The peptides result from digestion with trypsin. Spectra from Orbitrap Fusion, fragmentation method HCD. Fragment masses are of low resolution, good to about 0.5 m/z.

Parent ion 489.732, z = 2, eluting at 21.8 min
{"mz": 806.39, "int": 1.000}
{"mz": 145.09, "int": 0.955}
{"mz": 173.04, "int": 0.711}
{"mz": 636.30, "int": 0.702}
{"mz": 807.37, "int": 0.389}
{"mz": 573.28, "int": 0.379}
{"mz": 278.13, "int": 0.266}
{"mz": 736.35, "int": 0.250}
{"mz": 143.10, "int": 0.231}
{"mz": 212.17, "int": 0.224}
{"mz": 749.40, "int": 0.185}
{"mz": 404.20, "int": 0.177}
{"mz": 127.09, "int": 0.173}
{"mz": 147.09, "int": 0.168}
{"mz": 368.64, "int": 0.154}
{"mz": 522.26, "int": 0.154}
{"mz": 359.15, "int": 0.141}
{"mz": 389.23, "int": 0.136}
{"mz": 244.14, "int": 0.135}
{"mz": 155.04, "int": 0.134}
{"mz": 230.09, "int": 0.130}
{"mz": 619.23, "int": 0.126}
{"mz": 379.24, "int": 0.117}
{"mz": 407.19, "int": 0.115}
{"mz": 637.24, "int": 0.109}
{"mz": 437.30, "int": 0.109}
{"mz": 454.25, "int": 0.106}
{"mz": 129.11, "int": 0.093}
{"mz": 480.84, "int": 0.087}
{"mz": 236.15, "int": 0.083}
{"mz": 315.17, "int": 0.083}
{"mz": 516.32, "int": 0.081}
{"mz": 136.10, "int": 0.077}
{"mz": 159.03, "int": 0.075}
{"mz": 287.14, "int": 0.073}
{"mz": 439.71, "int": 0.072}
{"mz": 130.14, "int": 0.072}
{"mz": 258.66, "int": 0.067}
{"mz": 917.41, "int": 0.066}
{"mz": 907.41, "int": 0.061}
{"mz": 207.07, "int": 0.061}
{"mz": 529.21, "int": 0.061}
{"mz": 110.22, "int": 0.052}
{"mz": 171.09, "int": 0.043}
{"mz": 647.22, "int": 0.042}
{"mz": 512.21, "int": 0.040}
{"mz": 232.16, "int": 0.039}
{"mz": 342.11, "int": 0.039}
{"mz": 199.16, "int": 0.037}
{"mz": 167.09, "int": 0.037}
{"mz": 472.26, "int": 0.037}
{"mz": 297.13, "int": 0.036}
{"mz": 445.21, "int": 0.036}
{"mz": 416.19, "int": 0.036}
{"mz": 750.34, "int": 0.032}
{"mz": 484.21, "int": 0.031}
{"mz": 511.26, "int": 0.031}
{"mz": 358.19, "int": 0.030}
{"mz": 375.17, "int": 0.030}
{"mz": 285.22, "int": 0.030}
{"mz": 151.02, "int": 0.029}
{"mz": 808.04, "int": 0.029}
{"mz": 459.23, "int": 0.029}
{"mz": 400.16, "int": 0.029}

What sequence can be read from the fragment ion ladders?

For precursor m/z 489.732 and charge 2+: neutral mass 977.449 Da.

For the y series, read from the C-terminus and start from water plus a proton (19.018):
y1 147.09: +128.07 = K/Q
y2 278.13: +131.04 = M
y3 407.19: +129.06 = E
y4 522.26: +115.07 = D
y5 636.30: +114.04 = N
y6 749.40: +113.10 = L/I
y7 806.39: +56.99 = G
y8 907.41: +101.02 = T
MH+ minus the last y ion: 71.05 = A

b series (read from the N-terminus; start 1.007, a proton):
b2 173.04: +172.03 = perhaps A + T, or D + G (order unknown)
b3 230.09: +57.05 = G

For the matched peptide, ATGINDEMK, the calculated mass is 977.449 Da. These steps cannot tell L from I or K from Q.

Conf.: 99%
Peak assignments: 147.09 y_1, 278.13 y_2, 407.19 y_3, 522.26 y_4, 636.30 y_5, 749.40 y_6, 375.17 y_6(2+), 806.39 y_7, 907.41 y_8, 454.25 y_8(2+), 173.04 b_2, 230.09 b_3, 129.11 y_1-H2O, 389.23 y_3-H2O, 619.23 y_5-NH3, 155.04 b_2-H2O, 212.17 b_3-H2O, 145.09 a_2, 315.17 a_4, 480.84 precursor-H2O(2+), 637.24 y_5 isotope, 750.34 y_6 isotope, 807.37 y_7 isotope